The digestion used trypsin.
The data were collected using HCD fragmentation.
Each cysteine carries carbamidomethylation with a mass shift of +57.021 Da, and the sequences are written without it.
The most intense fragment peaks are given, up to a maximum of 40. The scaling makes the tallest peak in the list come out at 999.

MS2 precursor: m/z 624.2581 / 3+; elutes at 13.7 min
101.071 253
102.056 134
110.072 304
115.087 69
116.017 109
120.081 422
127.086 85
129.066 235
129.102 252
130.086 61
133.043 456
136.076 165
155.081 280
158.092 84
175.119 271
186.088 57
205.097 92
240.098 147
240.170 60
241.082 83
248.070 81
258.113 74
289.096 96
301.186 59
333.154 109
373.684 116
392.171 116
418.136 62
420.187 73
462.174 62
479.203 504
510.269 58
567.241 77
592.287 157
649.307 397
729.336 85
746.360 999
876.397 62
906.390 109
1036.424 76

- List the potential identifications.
  FGQSCQEQCPGISGCR (confidence 99%)

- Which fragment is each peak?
  175.119 is y1; 392.171 is y3; 479.203 is y4; 592.287 is y5; 649.307 is y6; 746.360 is y7; 373.684 is y7(2+); 906.390 is y8; 205.097 is b2; 333.154 is b3; 420.187 is b4; 158.092 is y1-NH3; 462.174 is y4-NH3; 729.336 is y7-NH3; 127.086 is int. PG-CO; 155.081 is int. PG; 186.088 is int. GQ; 248.070 is int. SC; 289.096 is int. CQ; 418.136 is int. CQE; 101.071 is immonium Q; 102.056 is immonium E; 120.081 is immonium F; 133.043 is immonium C(cam)

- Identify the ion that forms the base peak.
  m/z 746.360, ion y7, the last 7 residues (PGISGCR), charge 1+.

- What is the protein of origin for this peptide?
  Tyrosine-protein kinase receptor Tie-1 (TIE1, P35590), residues 264 to 279.

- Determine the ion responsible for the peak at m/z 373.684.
  The annotation at m/z 373.684 is y7(2+), which stands for the last 7 residues (PGISGCR), charge 2+.